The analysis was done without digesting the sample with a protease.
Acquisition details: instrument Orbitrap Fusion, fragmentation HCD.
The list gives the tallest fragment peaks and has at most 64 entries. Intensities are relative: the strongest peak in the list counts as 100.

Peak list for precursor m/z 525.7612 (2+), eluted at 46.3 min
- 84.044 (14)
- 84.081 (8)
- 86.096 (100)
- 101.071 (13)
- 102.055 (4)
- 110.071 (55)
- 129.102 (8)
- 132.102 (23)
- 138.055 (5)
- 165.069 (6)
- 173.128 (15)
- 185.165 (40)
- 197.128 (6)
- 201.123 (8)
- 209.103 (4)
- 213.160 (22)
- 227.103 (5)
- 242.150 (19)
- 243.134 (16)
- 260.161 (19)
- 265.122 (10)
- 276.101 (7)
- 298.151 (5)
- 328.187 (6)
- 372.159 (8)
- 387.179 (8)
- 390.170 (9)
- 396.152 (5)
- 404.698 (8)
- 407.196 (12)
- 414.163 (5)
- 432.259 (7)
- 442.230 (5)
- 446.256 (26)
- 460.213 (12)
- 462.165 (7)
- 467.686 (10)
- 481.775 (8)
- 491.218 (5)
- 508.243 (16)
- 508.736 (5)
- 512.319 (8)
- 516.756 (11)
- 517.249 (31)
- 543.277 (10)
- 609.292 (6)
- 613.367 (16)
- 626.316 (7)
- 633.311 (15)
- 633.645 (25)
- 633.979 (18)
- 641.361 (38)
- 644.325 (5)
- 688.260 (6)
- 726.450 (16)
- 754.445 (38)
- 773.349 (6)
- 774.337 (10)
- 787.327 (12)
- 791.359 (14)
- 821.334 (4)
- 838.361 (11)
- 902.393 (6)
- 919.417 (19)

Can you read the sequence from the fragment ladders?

The neutral mass calculated from the precursor m/z 525.7612 and charge 2+ is 1049.508 Da.

The y series is read from the C-terminus and starts from water plus a proton (19.018):
y1 132.102: +113.084 = L/I
y2 260.161: +128.059 = Q
y3 407.196: +147.035 = M(+15.99)
y4 508.243: +101.047 = T
y5 609.292: +101.049 = T
y7 838.361: +229.069 = possibly D + N
Subtract the last y ion from the whole peptide (MH+): 212.15 = possibly L/I + V

b ions: N-terminus first, starting mass one proton (1.007):
b2 213.160: +212.153 = possibly L/I + V
b3 328.187: +115.027 = D
b4 442.230: +114.043 = N
b5 543.277: +101.047 = T
b6 644.325: +101.048 = T
b7 791.359: +147.034 = M(+15.99)
b8 919.417: +128.058 = Q
From: last b ion; to: whole peptide (MH+ - H2O); difference: 113.09 = L/I

Sequence with mass gaps: [gap 212.153]DNTTM[+15.9949]QL. L stands for leucine or isoleucine, which have the same mass.

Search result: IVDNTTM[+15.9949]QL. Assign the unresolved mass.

IV accounts for the 212.153 gap (calc. 212.152).
Its calculated mass is 1049.506 Da, and the precursor gives 1049.508.

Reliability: firm
Ions assigned: {"y1": 132.10, "y2": 260.16, "y3": 407.20, "y4": 508.24, "y5": 609.29, "y7": 838.36, "b2": 213.16, "b3": 328.19, "b4": 442.23, "b5": 543.28, "b6": 644.33, "b7": 791.36, "b8": 919.42, "y2-18": 242.15, "y2-17": 243.13, "y3-17": 390.17, "y4-17": 491.22, "y7-17": 821.33, "b6-18": 626.32, "b7-18": 773.35, "b7-17": 774.34, "b8-17": 902.39, "a2": 185.17, "p-18(2+)": 516.76, "p-17(2+)": 517.25, "int M[+15.9949]Q": 276.10, "imm. Q-17": 84.04, "imm. L/I": 86.10, "imm. Q": 101.07}